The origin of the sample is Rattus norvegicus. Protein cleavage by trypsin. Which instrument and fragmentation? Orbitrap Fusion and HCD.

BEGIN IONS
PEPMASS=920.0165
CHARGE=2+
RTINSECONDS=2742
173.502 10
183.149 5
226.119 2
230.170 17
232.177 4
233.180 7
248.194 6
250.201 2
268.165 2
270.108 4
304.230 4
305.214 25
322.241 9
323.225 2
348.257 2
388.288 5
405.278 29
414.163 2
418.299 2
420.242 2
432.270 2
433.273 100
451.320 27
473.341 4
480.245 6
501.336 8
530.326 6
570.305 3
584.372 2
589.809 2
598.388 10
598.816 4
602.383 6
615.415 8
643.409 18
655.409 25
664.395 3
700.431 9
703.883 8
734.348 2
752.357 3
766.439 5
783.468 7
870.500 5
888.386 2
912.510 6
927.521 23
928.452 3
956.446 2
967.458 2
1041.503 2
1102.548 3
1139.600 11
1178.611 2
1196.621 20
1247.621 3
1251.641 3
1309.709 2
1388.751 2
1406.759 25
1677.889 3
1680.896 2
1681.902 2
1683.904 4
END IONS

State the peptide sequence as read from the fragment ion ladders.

The neutral mass is 1838.018 Da for the 2+ precursor at m/z 920.0165.

For the y series, read from the C-terminus and start from water plus a proton (19.018):
y1 451.320: +432.302 = K(+304.21)
y2 598.388: +147.068 = F
y3 655.409: +57.021 = G
y4 783.468: +128.059 = Q
y5 870.500: +87.032 = S
y6 927.521: +57.021 = G
y8 1139.600: +212.079 = a gap, perhaps D + P
y9 1196.621: +57.021 = G
y10 1309.709: +113.088 = L/I
y11 1406.759: +97.050 = P
The gap from the last y ion to the whole peptide (MH+) is 432.27, which corresponds to Q with the terminal +304.21

Reading the b ions from the N-terminus, with a proton (1.007) as the start:
b1 433.273: +432.266 = Q with the terminal +304.21
b2 530.326: +97.053 = P
b3 643.409: +113.083 = L/I
b4 700.431: +57.022 = G
b6 912.510: +212.079 = a gap, perhaps D + P

That gives (+304.21)-QPLG[gap 212.079]GSQGFK(+304.21); these steps do not settle the rest. Mass does not tell L from I, so L stands for either.

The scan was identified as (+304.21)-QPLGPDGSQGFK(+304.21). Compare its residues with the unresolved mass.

212.079 Da is PD, whose residues add up to 212.080.
Whole peptide: calculated 1838.018 Da, measured 1838.018.

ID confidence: firm, 99%
Marked peaks:
268.165	internal PLG
270.108	internal GPD
305.214	whole tag
405.278	a1+
433.273	b1+
451.320	y1+
480.245	internal PLGPD
530.326	b2+
570.305	y8++
589.809	y9-H2O++
598.388	y2+
598.816	y9++
615.415	a3+
643.409	b3+
655.409	y3+
700.431	b4+
703.883	y11++
766.439	y4-NH3+
783.468	y4+
870.500	y5+
912.510	b6+
927.521	y6+
1139.600	y8+
1178.611	y9-H2O+
1196.621	y9+
1309.709	y10+
1388.751	y11-H2O+
1406.759	y11+